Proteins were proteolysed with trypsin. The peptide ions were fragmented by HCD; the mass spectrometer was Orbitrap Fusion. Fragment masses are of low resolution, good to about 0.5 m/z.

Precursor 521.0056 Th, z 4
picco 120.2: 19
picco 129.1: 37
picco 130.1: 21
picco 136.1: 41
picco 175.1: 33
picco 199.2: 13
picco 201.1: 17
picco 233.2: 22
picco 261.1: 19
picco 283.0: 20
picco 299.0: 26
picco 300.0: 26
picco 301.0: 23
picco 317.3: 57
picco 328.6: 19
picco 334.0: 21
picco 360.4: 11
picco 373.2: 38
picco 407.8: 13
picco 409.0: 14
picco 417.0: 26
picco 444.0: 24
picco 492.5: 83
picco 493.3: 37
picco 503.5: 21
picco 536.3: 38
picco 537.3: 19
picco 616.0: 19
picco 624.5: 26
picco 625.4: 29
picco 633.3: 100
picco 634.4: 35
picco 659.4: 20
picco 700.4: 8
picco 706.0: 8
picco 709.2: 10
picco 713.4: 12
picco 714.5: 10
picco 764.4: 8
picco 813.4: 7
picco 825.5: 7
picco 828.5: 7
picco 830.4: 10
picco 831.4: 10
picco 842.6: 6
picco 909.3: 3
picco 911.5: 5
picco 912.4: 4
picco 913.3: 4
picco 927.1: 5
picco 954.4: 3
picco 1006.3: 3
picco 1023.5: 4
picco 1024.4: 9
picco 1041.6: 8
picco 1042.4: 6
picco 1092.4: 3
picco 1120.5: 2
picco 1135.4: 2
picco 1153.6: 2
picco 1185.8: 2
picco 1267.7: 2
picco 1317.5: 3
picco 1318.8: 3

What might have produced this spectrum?
EKDKDPEAQFEMPYVVR (very high)

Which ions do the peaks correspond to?
* 175.1 = y1
* 373.2 = y3
* 536.3 = y4
* 633.3 = y5
* 317.3 = y5²⁺
* 764.4 = y6
* 713.4 = b6
* 1041.6 = b9
* 1317.5 = b11
* 659.4 = b11²⁺
* 954.4 = b16²⁺
* 1024.4 = b9-NH3
* 136.1 = imm(Y)
* 634.4 = y5+i
* 1042.4 = b9+i

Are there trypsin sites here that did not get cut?
2 (after K2 and K4).